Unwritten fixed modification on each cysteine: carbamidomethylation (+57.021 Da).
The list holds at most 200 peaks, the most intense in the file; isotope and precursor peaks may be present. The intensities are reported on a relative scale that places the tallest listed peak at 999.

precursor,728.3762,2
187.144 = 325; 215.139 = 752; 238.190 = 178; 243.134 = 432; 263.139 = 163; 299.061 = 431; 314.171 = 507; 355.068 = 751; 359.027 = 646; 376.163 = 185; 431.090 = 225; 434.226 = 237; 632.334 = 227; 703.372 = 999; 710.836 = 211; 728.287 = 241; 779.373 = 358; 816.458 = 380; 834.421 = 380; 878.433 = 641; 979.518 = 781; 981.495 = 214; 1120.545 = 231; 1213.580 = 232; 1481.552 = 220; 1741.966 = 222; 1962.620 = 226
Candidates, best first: {"LEAYYLALTNER": 0.99}
Theoretical neutral mass: 1454.7405 Da
Cleavages seen: 6 of 11
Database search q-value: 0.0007
Order not fixed by the main ion series: L1-E2, L8-R12
Ions assigned:
215.139,a(2)
243.134,b(2)
314.171,b(3)
632.334,y(5)
703.372,y(6)
816.458,y(7)
979.518,y(8)

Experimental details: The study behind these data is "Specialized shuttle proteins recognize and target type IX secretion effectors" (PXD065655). Organism of origin: Flavobacterium johnsoniae. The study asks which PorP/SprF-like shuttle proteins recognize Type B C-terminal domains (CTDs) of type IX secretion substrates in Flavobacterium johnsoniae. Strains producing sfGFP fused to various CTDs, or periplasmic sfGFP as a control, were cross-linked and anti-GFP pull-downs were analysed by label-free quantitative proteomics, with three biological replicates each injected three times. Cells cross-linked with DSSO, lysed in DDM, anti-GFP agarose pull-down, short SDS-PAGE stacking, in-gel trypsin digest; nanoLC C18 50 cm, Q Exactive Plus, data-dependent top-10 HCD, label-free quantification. Digestion enzyme: trypsin. Acquisition instrument: Q Exactive Plus. Peaks come from MaxQuant's processed lists, in which most multiply charged fragments are given as 1+.